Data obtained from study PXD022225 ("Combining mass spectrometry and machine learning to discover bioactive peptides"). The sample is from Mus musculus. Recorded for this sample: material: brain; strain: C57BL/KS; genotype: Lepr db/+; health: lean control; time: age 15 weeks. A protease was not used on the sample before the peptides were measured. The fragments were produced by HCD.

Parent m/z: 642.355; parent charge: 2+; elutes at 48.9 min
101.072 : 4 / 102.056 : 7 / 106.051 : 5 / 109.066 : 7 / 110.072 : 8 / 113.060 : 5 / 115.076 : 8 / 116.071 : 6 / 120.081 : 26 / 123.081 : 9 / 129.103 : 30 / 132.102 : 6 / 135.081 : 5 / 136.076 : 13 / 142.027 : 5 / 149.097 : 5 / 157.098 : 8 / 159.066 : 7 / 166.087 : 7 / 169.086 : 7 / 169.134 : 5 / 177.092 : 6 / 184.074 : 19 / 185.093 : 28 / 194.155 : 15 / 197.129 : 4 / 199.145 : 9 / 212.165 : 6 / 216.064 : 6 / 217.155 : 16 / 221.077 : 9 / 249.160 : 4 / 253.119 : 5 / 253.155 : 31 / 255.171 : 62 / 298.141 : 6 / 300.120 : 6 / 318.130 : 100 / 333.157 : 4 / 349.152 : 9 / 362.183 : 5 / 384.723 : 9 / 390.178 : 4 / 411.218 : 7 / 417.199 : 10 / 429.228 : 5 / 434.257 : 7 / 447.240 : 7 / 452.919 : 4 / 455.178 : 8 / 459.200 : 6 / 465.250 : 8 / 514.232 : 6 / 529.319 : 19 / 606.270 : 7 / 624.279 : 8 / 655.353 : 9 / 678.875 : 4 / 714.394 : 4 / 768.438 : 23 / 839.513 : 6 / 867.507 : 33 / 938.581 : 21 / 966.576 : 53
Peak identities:
y2: 221.08
y3: 318.13
y4: 417.20
b6: 655.35
b7: 768.44
b7 2+: 384.72
b8: 867.51
b8 2+: 434.26
b9: 966.58
y3-H2O: 300.12
a1: 101.07
a8: 839.51
a9: 938.58
Possible peptides:
* QRGDVVLVVPSD, good
PTMs: none | Calculated monoisotopic mass: 1282.6881 Da | Bond coverage: 5 of 11 | Precursor neutral mass: 1282.695 Da | Residues whose order the peaks leave open: Q1-V6, S11-D12